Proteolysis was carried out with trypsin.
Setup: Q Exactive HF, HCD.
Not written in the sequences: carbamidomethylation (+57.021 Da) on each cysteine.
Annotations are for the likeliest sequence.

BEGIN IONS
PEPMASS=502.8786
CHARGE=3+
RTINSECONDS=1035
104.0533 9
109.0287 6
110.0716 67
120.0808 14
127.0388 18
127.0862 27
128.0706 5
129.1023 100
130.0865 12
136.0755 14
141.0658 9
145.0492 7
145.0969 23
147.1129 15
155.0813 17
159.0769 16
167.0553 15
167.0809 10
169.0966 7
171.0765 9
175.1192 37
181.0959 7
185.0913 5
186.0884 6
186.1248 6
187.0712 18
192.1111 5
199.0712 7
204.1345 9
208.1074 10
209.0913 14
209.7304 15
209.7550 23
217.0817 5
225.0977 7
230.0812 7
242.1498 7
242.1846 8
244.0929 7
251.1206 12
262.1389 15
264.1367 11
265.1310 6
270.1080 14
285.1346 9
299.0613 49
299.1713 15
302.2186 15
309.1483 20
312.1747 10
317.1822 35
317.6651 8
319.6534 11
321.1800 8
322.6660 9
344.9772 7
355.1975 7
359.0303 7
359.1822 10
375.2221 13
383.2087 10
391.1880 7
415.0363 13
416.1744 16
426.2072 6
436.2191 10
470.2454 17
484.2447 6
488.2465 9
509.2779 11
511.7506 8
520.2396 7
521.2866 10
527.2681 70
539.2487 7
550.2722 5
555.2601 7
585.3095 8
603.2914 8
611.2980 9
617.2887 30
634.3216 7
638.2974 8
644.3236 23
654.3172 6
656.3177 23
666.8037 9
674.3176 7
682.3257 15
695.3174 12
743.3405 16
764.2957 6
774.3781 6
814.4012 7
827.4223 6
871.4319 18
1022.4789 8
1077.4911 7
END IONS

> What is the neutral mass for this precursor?
Using (m/z − 1.00728) × 3, the mass is 1505.614 Da.

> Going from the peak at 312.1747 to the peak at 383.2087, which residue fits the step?
The interval measures 71.0340 and matches alanine (A), residue mass 71.0371.

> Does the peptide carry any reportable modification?
No modification to report.

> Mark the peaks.
175.1192 y1; 312.1747 y2; 383.2087 y3; 192.1111 y3²⁺; 470.2454 y4; 527.2681 y5; 264.1367 y5²⁺; 656.3177 y6; 743.3405 y7; 416.1744 b3; 764.2957 b6; 638.2974 y6-H2O; 319.6534 y6-H2O²⁺; 251.1206 a2; 104.0533 M immonium; 110.0716 H immonium; 120.0808 F immonium

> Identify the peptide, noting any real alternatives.
MFHSCTSEGSAHR, firm, 99%

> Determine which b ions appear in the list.
b3 and b6.

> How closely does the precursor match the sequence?
The calculated m/z comes out at 502.8786, for an error of 0.0 ppm.